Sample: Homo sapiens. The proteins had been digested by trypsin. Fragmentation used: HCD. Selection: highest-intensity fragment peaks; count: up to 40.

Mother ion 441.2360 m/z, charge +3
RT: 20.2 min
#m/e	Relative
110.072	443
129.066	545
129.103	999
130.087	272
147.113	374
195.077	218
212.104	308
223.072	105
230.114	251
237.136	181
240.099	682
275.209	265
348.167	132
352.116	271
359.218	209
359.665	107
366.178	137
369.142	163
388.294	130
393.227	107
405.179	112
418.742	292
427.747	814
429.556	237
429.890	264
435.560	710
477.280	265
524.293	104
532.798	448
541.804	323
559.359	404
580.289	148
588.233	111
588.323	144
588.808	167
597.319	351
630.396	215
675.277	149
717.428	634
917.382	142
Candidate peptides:
#1 (pyro)-QQEVHSAGNIKK (prob. 0.99)
PTMs: cyclisation to pyroglutamate on the N-terminus
Matched intensity: 84%
Backbone bonds with an ion: 9 of 11
Source protein: Zinc finger protein 23 (ZNF23, P17027)
Location: 89-100
Species: Homo sapiens
Precursor neutral mass: 1320.686 Da
Peak annotations: 147.113 is y1+, 275.209 is y2+, 388.294 is y3+, 559.359 is y5+, 630.396 is y6+, 717.428 is y7+, 359.218 is y7++, 427.747 is y8++, 477.280 is y9++, 541.804 is y10++, 240.099 is b2+, 369.142 is b3+, 129.103 is y1-H2O+, 130.087 is y1-NH3+, 418.742 is y8-H2O++, 532.798 is y10-H2O++, 597.319 is y11-NH3++, 223.072 is b2-NH3+, 352.116 is b3-NH3+, 675.277 is b6-NH3+, 917.382 is b9-NH3+, 212.104 is a2+, 435.560 is p-NH3+++, 129.066 is AG internal, 237.136 is VH internal, 348.167 is EVH-H2O internal, 366.178 is EVH internal, 110.072 is immonium H